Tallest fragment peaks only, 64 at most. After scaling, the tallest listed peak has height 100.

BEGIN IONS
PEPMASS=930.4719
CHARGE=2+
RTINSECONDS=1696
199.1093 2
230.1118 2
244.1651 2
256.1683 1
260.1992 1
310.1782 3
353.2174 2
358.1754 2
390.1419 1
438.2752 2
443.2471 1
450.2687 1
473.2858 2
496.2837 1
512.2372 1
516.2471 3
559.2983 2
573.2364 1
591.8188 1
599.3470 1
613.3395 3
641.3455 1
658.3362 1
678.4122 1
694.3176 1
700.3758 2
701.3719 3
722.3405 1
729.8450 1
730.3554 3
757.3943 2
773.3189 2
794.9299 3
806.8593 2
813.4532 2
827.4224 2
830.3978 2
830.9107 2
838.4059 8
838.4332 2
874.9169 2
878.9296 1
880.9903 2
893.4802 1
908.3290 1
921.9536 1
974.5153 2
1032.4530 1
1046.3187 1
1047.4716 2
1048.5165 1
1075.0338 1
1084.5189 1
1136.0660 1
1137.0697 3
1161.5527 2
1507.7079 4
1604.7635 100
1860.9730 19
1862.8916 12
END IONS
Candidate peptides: {"AIAPPYSLC[Carbamidomethyl]QTGEDLPK": "firm"}
PTMs: carbamidomethylation on C9; Theoretical neutral mass: 1858.9135 Da; Cleavages seen: 9 of 16; Protein's organism: Mus musculus
Peak identities:
244.1651  y2 +PK
658.3362  y6
1047.4716  y9 +C[Carbamidomethyl]QT
1507.7079  y13
1604.7635  y14 +P
838.4059  y15^2 +A
256.1683  b3 +AIA
353.2174  b4 +P
450.2687  b5 +P
613.3395  b6 +Y
700.3758  b7 +S
813.4532  b8 +L
1084.5189  b10-NH3
921.9536  p-NH3^2
230.1118  internal-QT
358.1754  internal-PPY
390.1419  internal-C[Carbamidomethyl]QT

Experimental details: Derived from Mus musculus. Sample conditions: material: bone marrow myeloma cells; treatment: immunoprecipitation with anti-YBX1 antibody; extract: YBX1 immunoprecipitate, in-gel trypsin digest. The protease used was trypsin. Mass spectrometer: Q Exactive HF. Fragmentation method: CID.